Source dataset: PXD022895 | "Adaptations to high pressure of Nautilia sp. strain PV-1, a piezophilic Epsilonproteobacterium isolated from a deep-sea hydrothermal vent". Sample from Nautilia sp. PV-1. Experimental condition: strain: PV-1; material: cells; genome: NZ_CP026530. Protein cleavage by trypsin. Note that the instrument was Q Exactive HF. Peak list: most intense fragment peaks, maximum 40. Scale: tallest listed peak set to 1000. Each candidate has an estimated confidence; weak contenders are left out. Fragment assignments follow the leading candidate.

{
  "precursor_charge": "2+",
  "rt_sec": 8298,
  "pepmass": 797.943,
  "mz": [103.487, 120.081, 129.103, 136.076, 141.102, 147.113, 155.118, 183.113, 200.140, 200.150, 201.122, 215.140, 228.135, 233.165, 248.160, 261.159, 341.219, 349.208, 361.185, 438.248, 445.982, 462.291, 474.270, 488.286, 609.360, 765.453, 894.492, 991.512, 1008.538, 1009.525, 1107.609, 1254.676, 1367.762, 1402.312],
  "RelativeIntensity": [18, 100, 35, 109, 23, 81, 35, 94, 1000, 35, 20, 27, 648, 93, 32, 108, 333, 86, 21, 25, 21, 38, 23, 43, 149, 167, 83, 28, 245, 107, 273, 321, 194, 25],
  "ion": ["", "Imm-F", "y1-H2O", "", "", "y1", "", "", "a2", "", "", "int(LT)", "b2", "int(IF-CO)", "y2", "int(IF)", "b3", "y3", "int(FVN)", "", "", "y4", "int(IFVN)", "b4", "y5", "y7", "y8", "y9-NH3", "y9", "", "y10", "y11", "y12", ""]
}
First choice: NIIFVNEGVFLTTK
Estimated probability: 99%
Modifications: none
Formula: C75H119N17O21
Theoretical neutral mass: 1593.8766 Da
Explained intensity: 89%
Neutral mass: 1593.871 Da
Order not fixed by the main ion series: N1-I2, G8-V9